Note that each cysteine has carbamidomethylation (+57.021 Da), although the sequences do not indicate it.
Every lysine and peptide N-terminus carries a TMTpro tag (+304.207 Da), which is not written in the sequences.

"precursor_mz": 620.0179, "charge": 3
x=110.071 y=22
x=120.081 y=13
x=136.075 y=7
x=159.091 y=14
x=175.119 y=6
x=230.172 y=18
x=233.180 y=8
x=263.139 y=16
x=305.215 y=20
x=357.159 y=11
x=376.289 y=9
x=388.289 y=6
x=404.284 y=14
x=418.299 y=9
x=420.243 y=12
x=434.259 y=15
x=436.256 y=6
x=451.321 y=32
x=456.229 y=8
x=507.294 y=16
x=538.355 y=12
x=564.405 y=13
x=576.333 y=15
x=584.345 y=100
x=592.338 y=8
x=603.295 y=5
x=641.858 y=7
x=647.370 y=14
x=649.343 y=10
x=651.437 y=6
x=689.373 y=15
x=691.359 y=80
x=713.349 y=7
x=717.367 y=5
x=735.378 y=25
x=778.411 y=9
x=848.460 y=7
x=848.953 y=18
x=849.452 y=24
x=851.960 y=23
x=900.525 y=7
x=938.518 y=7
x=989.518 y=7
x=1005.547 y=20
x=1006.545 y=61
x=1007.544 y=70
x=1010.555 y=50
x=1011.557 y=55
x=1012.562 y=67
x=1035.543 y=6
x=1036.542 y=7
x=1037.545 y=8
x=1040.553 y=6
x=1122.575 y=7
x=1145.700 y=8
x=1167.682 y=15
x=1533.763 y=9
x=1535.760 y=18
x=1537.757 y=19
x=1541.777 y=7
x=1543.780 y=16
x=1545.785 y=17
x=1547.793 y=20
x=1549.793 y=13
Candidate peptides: none found
Measured neutral mass: 1857.032 Da

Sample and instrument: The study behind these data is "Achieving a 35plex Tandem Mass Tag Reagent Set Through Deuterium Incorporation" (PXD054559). Sample origin: Homo sapiens. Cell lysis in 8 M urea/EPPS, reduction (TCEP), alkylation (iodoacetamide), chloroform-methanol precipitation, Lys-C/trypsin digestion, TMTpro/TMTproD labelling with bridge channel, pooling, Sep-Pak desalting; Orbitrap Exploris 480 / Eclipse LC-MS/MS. Conditions of this sample: material: cells. The protein sample was treated with trypsin for digestion. Fragmentation = HCD.